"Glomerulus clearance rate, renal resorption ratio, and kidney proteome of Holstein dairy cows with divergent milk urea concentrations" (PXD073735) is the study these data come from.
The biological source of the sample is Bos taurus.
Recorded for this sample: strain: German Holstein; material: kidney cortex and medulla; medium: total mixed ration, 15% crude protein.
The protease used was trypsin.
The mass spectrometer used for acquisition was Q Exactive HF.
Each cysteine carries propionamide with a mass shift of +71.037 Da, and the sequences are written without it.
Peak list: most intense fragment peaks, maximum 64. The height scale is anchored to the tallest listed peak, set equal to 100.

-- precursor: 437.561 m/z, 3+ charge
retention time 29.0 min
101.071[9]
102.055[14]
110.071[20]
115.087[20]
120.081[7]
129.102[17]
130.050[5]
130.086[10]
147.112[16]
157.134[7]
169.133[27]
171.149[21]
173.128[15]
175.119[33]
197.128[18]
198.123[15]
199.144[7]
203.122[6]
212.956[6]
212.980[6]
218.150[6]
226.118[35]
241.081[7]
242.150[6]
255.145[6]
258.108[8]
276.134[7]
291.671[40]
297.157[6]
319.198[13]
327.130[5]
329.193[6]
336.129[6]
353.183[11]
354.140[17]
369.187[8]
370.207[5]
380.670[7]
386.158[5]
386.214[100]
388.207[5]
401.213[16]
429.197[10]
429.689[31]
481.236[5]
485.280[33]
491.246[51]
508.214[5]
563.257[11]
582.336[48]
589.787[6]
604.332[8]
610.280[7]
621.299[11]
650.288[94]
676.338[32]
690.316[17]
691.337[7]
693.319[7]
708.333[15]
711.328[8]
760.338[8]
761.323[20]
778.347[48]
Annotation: 386.21 (y(4)), 582.34 (y(6)), 291.67 (y(6)++), 485.28 (y(5)), 175.12 (y(1)), 102.06 (imm E), 353.18 (b(3)-NH3), 101.07 (a(1)), 711.33 (b(6)-H2O), 369.19 (y(4)-NH3), 610.28 (b(5)-H2O), 242.15 (b(2)), 255.15 (y(2)-NH3), 329.19 (y(3)), 370.21 (b(3)), 481.24 (b(4)-H2O)
Sequences that fit:
- QLQEETPVGGPR (confidence 99%)
Elemental formula: C55H91N17O20
Calculated mass: 1309.6626 Da
Bonds covered: 7 of 11
Protein's organism: Bos taurus
Precursor neutral mass: 1309.661 Da
Residues the ladder does not order: Q1-L2, E4-T6, G10-P11
Probably co-isolated: SEHPGLSIGDTAK (3+), giving 147.11 (y(1)), 218.15 (y(2)), 319.20 (y(3)), 354.14 (b(3)), 491.25 (y(5)), 508.21 (b(5)), 604.33 (y(6)), 621.30 (b(6)), 708.33 (b(7))